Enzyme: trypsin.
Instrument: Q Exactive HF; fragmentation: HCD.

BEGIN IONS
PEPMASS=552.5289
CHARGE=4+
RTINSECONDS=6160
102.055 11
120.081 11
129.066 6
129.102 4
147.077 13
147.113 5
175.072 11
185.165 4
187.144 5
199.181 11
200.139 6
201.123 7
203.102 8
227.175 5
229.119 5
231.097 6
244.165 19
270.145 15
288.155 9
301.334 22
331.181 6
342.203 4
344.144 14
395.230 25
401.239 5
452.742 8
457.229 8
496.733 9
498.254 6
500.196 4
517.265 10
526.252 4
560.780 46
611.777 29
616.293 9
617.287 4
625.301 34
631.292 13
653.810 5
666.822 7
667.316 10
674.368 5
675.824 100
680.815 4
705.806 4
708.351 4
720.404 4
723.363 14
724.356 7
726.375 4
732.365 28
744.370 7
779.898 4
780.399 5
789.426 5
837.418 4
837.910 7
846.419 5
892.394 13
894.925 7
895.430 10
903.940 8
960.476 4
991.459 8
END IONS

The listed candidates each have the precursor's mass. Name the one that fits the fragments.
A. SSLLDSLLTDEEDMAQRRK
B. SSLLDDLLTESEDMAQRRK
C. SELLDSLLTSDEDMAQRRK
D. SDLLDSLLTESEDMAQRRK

The answer is B, SSLLDDLLTESEDMAQRRK. Series b and y, matched ions: 10 for A, 16 for B, 4 for C and 10 for D.

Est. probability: 99%
Fragment assignments:
102.055	immonium E
129.102	y1-18
147.077	a2
147.113	y1
175.072	b2
199.181	internal LL-28
201.123	internal SL
203.102	internal TE-28
227.175	internal LL
229.119	internal LD
231.097	internal TE
270.145	b3-18
288.155	b3
342.203	internal LLD
344.144	internal LDD
395.230	y6^2
401.239	b4
452.742	y7^2
457.229	internal LLDD
498.254	b5-18
517.265	y8^2
560.780	y9^2
616.293	y10-18^2
625.301	y10^2
631.292	b6
666.822	y11-18^2
667.316	y11-17^2
675.824	y11^2
723.363	y12-18^2
732.365	y12^2
744.370	b7
779.898	y13-18^2
780.399	y13-17^2
837.418	y14-18^2
837.910	y14-17^2
846.419	y14^2
894.925	y15-18^2
895.430	y15-17^2
903.940	y15^2
960.476	y16^2